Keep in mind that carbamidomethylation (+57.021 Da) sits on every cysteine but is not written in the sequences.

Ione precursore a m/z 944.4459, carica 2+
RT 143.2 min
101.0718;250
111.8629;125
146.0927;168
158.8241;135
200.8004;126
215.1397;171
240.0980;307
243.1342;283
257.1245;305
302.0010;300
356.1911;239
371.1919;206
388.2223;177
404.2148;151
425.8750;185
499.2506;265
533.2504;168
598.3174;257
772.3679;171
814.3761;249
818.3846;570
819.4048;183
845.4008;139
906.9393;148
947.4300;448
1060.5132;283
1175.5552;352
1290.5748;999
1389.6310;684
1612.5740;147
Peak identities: {"404.2148": "y3", "533.2504": "y4", "818.3846": "y7", "947.4300": "y8", "1060.5132": "y9", "1175.5552": "y10", "1290.5748": "y11", "1389.6310": "y12", "243.1342": "b2", "371.1919": "b3", "499.2506": "b4", "598.3174": "b5", "814.3761": "y14-H2O²⁺", "215.1397": "a2", "257.1245": "internal-QQ", "356.1911": "internal-QQV", "101.0718": "Imm-Q"}
Candidates:
#1 LEQQVDDLEGS(+27.99)LEQEK	0.85
Mods: formylation on S11
Elemental formula: C78H126N20O34
Mass error: +1.4 ppm
Bond coverage: 10 of 15
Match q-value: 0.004
Residues whose order the peaks leave open: L1-E2, G10-L12, Q14-K16

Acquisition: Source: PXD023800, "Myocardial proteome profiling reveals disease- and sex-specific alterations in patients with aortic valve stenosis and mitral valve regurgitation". Species of origin: Homo sapiens. Sample conditions: run type: pooled QC; method: Q Exactive HF-X, label-free data-dependent acquisition, unfractionated. Digest: trypsin. Fragmentation was done with HCD.